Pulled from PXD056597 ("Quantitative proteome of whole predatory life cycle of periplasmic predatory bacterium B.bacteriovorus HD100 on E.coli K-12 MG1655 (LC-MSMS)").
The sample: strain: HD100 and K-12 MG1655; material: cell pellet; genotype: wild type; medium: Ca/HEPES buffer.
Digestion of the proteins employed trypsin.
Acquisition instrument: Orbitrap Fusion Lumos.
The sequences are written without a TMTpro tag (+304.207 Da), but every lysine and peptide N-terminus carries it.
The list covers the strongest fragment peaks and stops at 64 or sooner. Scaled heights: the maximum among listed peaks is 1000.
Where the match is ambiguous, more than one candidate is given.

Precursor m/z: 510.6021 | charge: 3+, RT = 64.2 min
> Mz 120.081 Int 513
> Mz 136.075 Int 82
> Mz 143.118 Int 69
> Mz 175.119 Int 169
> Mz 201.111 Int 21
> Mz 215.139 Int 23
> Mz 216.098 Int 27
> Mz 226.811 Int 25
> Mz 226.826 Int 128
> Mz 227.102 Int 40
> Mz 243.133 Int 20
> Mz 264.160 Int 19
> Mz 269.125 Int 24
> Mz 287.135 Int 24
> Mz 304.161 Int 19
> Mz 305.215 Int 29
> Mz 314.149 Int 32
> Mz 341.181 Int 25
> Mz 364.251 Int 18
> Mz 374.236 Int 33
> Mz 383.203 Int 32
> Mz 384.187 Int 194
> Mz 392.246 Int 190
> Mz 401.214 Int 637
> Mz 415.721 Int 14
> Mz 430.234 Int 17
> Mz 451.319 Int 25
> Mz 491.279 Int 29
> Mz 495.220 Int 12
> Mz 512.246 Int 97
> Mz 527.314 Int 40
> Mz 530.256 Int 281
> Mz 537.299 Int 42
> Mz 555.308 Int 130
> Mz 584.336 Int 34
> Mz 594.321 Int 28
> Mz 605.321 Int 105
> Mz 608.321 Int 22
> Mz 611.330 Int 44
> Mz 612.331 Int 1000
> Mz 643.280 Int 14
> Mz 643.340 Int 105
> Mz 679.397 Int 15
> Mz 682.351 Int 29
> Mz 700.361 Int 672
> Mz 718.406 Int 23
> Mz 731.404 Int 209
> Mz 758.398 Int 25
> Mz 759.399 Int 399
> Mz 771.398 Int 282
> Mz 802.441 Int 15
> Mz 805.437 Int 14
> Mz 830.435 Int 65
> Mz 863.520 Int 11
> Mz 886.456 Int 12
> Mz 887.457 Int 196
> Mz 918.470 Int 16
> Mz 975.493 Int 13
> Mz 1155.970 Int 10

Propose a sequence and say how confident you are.
#1 SYGFAGLEPER, probability 99%

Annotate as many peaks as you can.
imm F at 120.08, imm Y at 136.08, y1 at 175.12, y3²⁺ at 201.11, LE-CO internal at 215.14, EP internal at 227.10, LE internal at 243.13, y2-NH3 at 287.14, y2 at 304.16, whole tag at 305.22, a1 at 364.25, y3-H2O at 383.20, y3-NH3 at 384.19, b1 at 392.25, y3 at 401.21, y4-H2O at 512.25, a2 at 527.31, y4 at 530.26, b2-H2O at 537.30, b2 at 555.31, a3 at 584.34, b3-H2O at 594.32, b3 at 612.33, y5 at 643.34, y6-H2O at 682.35, y6 at 700.36, a4 at 731.40, b4 at 759.40, y7 at 771.40, a5 at 802.44, b5 at 830.44, b6 at 887.46, y8 at 918.47, y9 at 975.49

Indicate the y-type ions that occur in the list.
y1, y2, y3, y4, y5, y6, y7, y8 and y9.